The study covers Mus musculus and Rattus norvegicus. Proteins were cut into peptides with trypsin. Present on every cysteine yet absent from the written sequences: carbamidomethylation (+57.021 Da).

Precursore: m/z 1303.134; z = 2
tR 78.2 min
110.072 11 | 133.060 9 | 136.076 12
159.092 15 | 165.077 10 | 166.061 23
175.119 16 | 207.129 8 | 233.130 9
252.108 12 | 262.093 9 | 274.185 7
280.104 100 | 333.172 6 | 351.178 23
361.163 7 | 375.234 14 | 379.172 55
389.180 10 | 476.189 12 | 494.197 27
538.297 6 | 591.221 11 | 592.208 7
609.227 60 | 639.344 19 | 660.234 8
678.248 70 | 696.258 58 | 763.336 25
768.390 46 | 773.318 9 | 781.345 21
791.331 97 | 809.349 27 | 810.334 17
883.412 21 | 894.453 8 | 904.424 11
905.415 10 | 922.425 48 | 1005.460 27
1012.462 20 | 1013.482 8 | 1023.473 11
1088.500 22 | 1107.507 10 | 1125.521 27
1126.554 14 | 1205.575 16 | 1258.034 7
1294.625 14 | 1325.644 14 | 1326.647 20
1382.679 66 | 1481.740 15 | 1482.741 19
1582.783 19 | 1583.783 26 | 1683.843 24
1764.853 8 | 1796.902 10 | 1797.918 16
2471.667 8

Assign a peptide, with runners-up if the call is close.
#1 [Formyl]-HNVDDSLLTTVGSLLEDETYTVR - fairly confident, 90%

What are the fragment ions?
y1+ = 175.119, y2+ = 274.185, y3+ = 375.234, y4+ = 538.297, y5+ = 639.344, y6+ = 768.390, y7+ = 883.412, y8+ = 1012.462, y11+ = 1325.644, y12+ = 1382.679, y13+ = 1481.740, y14+ = 1582.783, y15+ = 1683.843, y16+ = 1796.902, b1+ = 166.061, b2+ = 280.104, b3+ = 379.172, b4+ = 494.197, b5+ = 609.227, b6+ = 696.258, b7+ = 809.349, b8+ = 922.425, b9+ = 1023.473, b2-H2O+ = 262.093, b3-H2O+ = 361.163, b4-H2O+ = 476.189, b5-H2O+ = 591.221, b5-NH3+ = 592.208, b6-H2O+ = 678.248, b7-H2O+ = 791.331, b8-H2O+ = 904.424, b9-H2O+ = 1005.460, b10-NH3+ = 1107.507, b11-H2O+ = 1205.575, a2+ = 252.108, a3+ = 351.178, a7+ = 781.345, precursor-NH3++ = 1294.625, imm H = 110.072, imm Y = 136.076, y11+ M+1 = 1326.647, y13+ M+1 = 1482.741, y14+ M+1 = 1583.783, y16+ M+1 = 1797.918

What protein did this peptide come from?
Receptor-type tyrosine-protein phosphatase S (Ptprs, B0V2N1, Mus musculus), residues 465 to 487 (shared; other genes: 4).

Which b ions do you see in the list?
b1, b2, b3, b4, b5, b6, b7, b8 and b9.

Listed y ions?
y1, y2, y3, y4, y5, y6, y7, y8, y11, y12, y13, y14, y15 and y16.